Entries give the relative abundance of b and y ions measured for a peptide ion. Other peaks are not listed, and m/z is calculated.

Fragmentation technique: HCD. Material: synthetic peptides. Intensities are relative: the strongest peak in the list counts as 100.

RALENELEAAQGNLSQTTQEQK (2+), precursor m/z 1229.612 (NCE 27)
[275.171,50] = y(2);[734.368,50] = y(6);
[949.458,50] = y(8);[955.484,100] = b(8);
[1026.521,50] = b(9);[1225.617,50] = b(11);
[1233.607,50] = y(11)

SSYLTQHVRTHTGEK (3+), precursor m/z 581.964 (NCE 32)
[147.113,47] = y(1);[175.071,16] = b(2);
[276.155,6] = y(2);[333.177,9] = y(3);
[338.135,9] = b(3);[414.720,3] = y(7)++;
[434.225,12] = y(4);[464.254,5] = y(8)++;
[532.783,14] = y(9)++;[552.266,5] = b(5);
[571.283,3] = y(5);[596.813,17] = y(10)++;
[647.337,100] = y(11)++;[703.879,94] = y(12)++;
[785.410,64] = y(13)++;[799.390,5] = b(14)++;
[817.384,3] = b(7);[828.432,6] = y(7);
[828.926,14] = y(14)++;[927.501,5] = y(8);
[1064.560,5] = y(9)

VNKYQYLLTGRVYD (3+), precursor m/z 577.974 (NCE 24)
[134.045,5] = y(1);[214.119,5] = b(2);
[297.108,5] = y(2);[317.171,2] = b(5)++;
[342.214,2] = b(3);[355.677,11] = y(6)++;
[398.703,15] = b(6)++;[412.219,13] = y(7)++;
[455.245,20] = b(7)++;[468.761,1] = y(8)++;
[505.277,2] = b(4);[511.787,7] = b(8)++;
[550.293,1] = y(9)++;[552.278,2] = y(4);
[562.311,5] = b(9)++;[609.299,42] = y(5);
[633.336,8] = b(5);[668.872,3] = b(11)++;
[710.347,100] = y(6);[718.406,11] = b(12)++;
[759.901,9] = y(12)++;[796.399,29] = b(6);
[799.938,3] = b(13)++;[816.923,18] = y(13)++;
[823.431,77] = y(7);[909.483,23] = b(7);
[936.515,9] = y(8);[1022.567,5] = b(8);
[1099.578,2] = y(9)

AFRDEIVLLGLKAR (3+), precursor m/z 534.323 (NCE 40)
[175.119,44] = y(1);[219.113,26] = b(2);
[544.357,5] = y(5);[657.441,4] = y(6);
[691.928,100] = y(12)++;[765.462,11] = y(13)++;
[770.525,4] = y(7);[869.593,3] = y(8);
[1226.747,3] = y(11)

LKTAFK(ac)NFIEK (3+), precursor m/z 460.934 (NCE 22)
[147.113,25] = y(1);[242.186,17] = b(2);
[268.658,6] = y(4)++;[276.155,24] = y(2);
[281.173,5] = b(5)++;[325.679,6] = y(5)++;
[343.234,3] = b(3);[366.226,30] = b(6)++;
[389.239,43] = y(3);[410.732,28] = y(6)++;
[414.271,9] = b(4);[423.248,16] = b(7)++;
[484.266,36] = y(7)++;[496.782,15] = b(8)++;
[519.785,5] = y(8)++;[536.308,42] = y(4);
[553.324,3] = b(9)++;[561.340,16] = b(5);
[570.308,28] = y(9)++;[617.845,5] = b(10)++;
[634.356,82] = y(10)++;[650.351,100] = y(5);
[731.445,9] = b(6);[820.456,18] = y(6);
[845.488,8] = b(7);[967.525,5] = y(7);
[992.556,6] = b(8)

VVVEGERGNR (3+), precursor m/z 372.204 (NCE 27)
[175.119,2] = y(1);[199.144,7] = b(2);
[251.646,3] = y(4)++;[344.678,12] = y(6)++;
[409.199,10] = y(7)++;[458.733,100] = y(8)++;
[508.268,37] = y(9)++

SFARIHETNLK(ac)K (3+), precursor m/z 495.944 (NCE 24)
[147.113,11] = y(1);[235.108,10] = b(2);
[317.218,10] = y(2);[356.698,25] = b(6)++;
[421.219,40] = b(7)++;[430.302,3] = y(3);
[456.251,8] = y(7)++;[471.743,12] = b(8)++;
[528.765,14] = b(9)++;[544.345,10] = y(4);
[575.330,9] = b(5);[585.307,11] = b(10)++;
[590.844,3] = y(9)++;[626.362,100] = y(10)++;
[645.393,28] = y(5);[670.359,21] = b(11)++;
[699.896,10] = y(11)++;[712.389,13] = b(6);
[774.436,28] = y(6);[1169.606,2] = b(10)

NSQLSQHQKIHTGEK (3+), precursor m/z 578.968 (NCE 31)
[147.113,8] = y(1);[202.082,18] = b(2);
[330.141,16] = b(3);[333.177,6] = y(3);
[398.191,2] = b(7)++;[406.735,2] = y(7)++;
[434.225,11] = y(4);[443.225,4] = b(4);
[470.764,3] = y(8)++;[539.294,14] = y(9)++;
[571.283,13] = y(5);[603.323,4] = y(10)++;
[646.839,68] = y(11)++;[684.367,9] = y(6);
[703.381,100] = y(12)++;[767.410,46] = y(13)++;
[794.895,4] = b(14)++;[810.926,32] = y(14)++;
[812.462,9] = y(7);[940.521,4] = y(8);
[1077.580,3] = y(9);[1292.671,2] = y(11)

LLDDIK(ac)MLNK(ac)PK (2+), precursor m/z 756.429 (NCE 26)
[227.175,24] = b(2);[342.202,15] = b(3);
[414.271,32] = y(3);[457.229,53] = b(4);
[471.776,11] = y(7)++;[528.314,57] = y(4);
[570.313,18] = b(5);[641.398,47] = y(5);
[643.345,6] = y(10)++;[699.887,3] = y(11)++;
[740.419,18] = b(6);[772.439,86] = y(6);
[871.459,16] = b(7);[942.544,100] = y(7);
[984.543,10] = b(8);[1055.628,16] = y(8);
[1098.586,5] = b(9);[1170.655,14] = y(9);
[1285.682,40] = y(10);[1398.766,3] = y(11)

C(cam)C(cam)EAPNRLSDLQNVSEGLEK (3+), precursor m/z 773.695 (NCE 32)
[147.113,16] = y(1);[276.155,22] = y(2);
[321.069,56] = b(2);[389.239,6] = y(3);
[444.676,7] = b(7)++;[446.261,41] = y(4);
[450.111,71] = b(3);[501.218,6] = b(8)++;
[521.148,28] = b(4);[544.734,4] = b(9)++;
[575.304,17] = y(5);[602.248,26] = b(10)++;
[658.790,5] = b(11)++;[662.336,75] = y(6);
[722.819,10] = b(12)++;[761.404,24] = y(7);
[779.840,7] = b(13)++;[794.420,2] = y(14)++;
[829.375,2] = b(14)++;[875.447,48] = y(8);
[899.968,100] = y(16)++;[935.487,60] = y(17)++;
[1000.008,66] = y(18)++;[1003.505,17] = y(9);
[1080.024,12] = y(19)++;[1088.461,3] = b(9);
[1116.589,13] = y(10);[1203.488,18] = b(10);
[1231.616,2] = y(11);[1316.572,9] = b(11)